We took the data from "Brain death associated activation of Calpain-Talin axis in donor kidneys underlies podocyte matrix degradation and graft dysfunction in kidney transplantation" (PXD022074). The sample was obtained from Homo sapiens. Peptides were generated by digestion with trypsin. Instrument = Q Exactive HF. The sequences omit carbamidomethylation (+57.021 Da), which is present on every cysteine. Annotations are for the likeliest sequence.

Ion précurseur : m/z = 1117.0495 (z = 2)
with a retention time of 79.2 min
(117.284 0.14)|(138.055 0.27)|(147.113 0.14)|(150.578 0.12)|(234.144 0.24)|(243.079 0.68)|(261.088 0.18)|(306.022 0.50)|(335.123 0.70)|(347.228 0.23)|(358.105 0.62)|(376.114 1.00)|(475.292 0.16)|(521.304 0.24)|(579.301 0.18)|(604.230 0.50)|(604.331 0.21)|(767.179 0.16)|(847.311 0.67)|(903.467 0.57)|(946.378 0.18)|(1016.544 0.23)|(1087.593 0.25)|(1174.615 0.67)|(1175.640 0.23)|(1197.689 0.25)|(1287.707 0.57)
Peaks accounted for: y1 +K at 147.113; y2 +S at 234.144; y3 +L at 347.228; y4 +Q at 475.292; y5 +E at 604.331; y8 +AEV at 903.467; y9 +L at 1016.544; y10 +A at 1087.593; y11 +S at 1174.615; y12 +L at 1287.707; b2 +[+42.0106]-AM[+15.9949] at 261.088; b3 +D at 376.114; b5 +LD at 604.230; b7 +QD at 847.311; b8 +V at 946.378; y11-NH3++ at 579.301; b2-H2O at 243.079; b3-H2O at 358.105
Top candidate: [+42.0106]-AM[+15.9949]DLDQDVLSALAEVEQLSK
Probability: 0.90
Mods: acetylation on the N-terminus and oxidation on M2; Chemical formula: C94H157N23O37S; Theoretical neutral mass: 2232.0831 Da; Cleavages seen: 14 of 19; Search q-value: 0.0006; Taxon: Homo sapiens